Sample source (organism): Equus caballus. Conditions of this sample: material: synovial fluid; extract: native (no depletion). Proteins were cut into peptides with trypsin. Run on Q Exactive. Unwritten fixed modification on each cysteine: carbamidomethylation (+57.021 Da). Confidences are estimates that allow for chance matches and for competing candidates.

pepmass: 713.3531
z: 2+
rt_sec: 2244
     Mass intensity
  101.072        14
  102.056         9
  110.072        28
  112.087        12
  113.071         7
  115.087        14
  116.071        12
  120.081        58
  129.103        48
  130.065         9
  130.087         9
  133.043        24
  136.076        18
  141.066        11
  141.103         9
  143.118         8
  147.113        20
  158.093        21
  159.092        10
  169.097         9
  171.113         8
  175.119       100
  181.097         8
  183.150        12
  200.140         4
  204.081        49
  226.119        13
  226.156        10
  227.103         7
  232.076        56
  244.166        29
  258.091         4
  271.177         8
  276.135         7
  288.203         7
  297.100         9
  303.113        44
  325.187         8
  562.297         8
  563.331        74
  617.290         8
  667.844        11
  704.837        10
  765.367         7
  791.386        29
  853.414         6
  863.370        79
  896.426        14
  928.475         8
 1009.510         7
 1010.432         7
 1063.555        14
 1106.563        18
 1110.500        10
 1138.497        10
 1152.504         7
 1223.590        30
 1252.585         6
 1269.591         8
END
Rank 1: CAAPLGGVDFQLR with a sodium ion in place of a proton (+21.982 Da) (unlocalised)
Reliability: 90%
Next best: none found
Protein: Alpha-1-B glycoprotein (A1BG, F6VJR6)
Residues: 235-247
Protein's organism: Equus caballus
Measured neutral mass: 1424.692 Da
Annotated peaks: 101.07 -> Q immonium, 112.09 -> R-NH3 immonium, 120.08 -> F immonium, 133.04 -> a1, 141.10 -> internal AP-CO, 143.12 -> internal LG-CO, 158.09 -> y1-NH3, 169.10 -> internal AP, 171.11 -> internal LG, 175.12 -> y1, 204.08 -> a2, 232.08 -> b2, 271.18 -> y2-NH3, 276.14 -> internal FQ, 288.20 -> y2, 303.11 -> b3, 325.19 -> internal PLGG, 562.30 -> y10^2+, 563.33 -> y4, 704.84 -> precursor-NH3^2+, 863.37 -> b9, 896.43 -> y8-NH3, 1009.51 -> y9-NH3, 1010.43 -> b10, 1106.56 -> y10-NH3, 1110.50 -> a11, 1138.50 -> b11